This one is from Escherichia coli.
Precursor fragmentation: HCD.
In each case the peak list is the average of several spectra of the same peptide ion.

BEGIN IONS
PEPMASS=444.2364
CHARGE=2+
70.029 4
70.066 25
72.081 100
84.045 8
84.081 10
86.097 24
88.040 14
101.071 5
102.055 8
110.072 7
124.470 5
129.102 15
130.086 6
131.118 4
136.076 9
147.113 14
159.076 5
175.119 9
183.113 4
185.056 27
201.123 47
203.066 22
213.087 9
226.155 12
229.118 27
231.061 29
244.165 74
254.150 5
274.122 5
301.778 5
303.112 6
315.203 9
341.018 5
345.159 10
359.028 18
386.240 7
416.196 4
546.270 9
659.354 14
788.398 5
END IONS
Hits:
1) VELC(cam)AAPK 99%
Cleavages seen: 7 of 7
Source protein: PF03932 family protein CutC (cutC, P67826)
Residues: 25-32
Species: Escherichia coli
Residues the ladder does not order: none
Explained peaks: y1 = 147.113 | y2 = 244.165 | y3 = 315.203 | y4 = 386.240 | y5 = 546.270 | y6 = 659.354 | y7 = 788.398 | b2 = 229.118 | y1-H2O = 129.102 | y1-NH3 = 130.086 | y2-H2O = 226.155 | a2 = 201.123 | int(LC(cam)) = 274.122 | int(C(cam)AA) = 303.112 | int(LC(cam)A) = 345.159 | int(LC(cam)AA) = 416.196 | imm(P) = 70.066 | imm(V) = 72.081 | imm(E-H2O) = 84.045 | imm(K-NH3) = 84.081 | imm(L/I) = 86.097 | imm(E) = 102.055